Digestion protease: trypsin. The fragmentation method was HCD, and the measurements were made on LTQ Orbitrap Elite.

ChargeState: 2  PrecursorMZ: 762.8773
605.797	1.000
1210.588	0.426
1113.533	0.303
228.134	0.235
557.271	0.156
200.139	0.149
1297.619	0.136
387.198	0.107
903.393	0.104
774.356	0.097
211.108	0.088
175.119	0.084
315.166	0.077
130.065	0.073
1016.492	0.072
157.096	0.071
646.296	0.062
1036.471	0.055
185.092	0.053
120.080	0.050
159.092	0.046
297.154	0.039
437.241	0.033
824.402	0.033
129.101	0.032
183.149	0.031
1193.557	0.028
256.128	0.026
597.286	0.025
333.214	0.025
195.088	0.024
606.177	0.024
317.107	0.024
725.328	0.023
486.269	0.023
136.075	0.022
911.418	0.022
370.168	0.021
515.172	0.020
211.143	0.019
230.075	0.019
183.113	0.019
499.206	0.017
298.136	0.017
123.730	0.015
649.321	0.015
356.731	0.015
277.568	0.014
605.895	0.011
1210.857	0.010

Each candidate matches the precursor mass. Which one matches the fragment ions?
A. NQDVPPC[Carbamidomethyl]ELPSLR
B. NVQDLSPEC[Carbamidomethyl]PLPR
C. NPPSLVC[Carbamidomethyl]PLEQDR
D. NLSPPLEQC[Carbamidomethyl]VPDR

Answer: D
Matches (b and y ions) = 1 for A, 1 for B, 2 for C and 15 for D.

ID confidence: very high, 99%
Fragment ions: y10²⁺ at 605.797, y10 at 1210.588, y9 at 1113.533, b2 at 228.134, y9²⁺ at 557.271, a2 at 200.139, y11 at 1297.619, y3 at 387.198, y7 at 903.393, y6 at 774.356, b2-NH3 at 211.108, y1 at 175.119, b3 at 315.166, y8 at 1016.492, SP-CO internal at 157.096, y5 at 646.296, SP internal at 185.092, b3-H2O at 297.154, PPLE internal at 437.241, PL-CO internal at 183.149, y10-NH3 at 1193.557, y10-NH3²⁺ at 597.286, PPLEQC[Carbamidomethyl] internal at 725.328, y4 at 486.269, y3-NH3 at 370.168, PL internal at 211.143, b3-NH3 at 298.136, y11²⁺ at 649.321